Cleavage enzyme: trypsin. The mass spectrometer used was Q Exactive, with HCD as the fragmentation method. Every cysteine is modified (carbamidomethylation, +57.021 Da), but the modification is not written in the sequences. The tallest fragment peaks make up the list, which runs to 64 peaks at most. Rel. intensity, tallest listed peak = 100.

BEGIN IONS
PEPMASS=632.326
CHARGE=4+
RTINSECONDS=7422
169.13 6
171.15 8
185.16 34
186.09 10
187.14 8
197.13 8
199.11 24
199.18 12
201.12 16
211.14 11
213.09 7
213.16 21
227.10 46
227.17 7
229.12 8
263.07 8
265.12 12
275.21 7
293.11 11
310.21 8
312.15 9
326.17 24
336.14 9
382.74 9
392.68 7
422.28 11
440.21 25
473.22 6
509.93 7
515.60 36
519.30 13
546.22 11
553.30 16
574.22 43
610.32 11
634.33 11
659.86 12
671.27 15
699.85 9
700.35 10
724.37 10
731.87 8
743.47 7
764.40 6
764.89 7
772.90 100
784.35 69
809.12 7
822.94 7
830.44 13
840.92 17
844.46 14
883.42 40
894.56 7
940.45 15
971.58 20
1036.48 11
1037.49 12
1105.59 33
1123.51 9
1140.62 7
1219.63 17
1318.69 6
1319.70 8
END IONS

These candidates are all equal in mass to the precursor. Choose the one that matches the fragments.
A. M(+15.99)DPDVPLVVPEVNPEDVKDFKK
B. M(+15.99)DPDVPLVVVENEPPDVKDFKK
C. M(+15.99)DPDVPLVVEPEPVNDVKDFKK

Choice A, M(+15.99)DPDVPLVVPEVNPEDVKDFKK.

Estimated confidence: almost certain, 99%
Peak labels: 772.90 -> y13++, 784.35 -> b7, 227.10 -> internal PE, 574.22 -> b5, 883.42 -> b8, 515.60 -> y13+++, 185.16 -> internal LV-CO, 1105.59 -> y9, 440.21 -> internal PEVN, 199.11 -> internal PE-CO, 326.17 -> internal VPE, 213.16 -> internal LV, 1219.63 -> y10, 201.12 -> internal EV-CO, 553.30 -> y9++, 671.27 -> b6, 519.30 -> y4-H2O, 659.86 -> y11++, 211.14 -> internal PL, 422.28 -> y3, 610.32 -> y10++, 546.22 -> a5, 724.37 -> y12++, 312.15 -> internal PDV, 382.74 -> y6++, 1319.70 -> y11 isotope, 310.21 -> internal VPL, 229.12 -> internal EV, 197.13 -> internal VP, 263.07 -> b2, 213.09 -> internal DP, 275.21 -> y2, 169.13 -> internal VP-CO, 1318.69 -> y11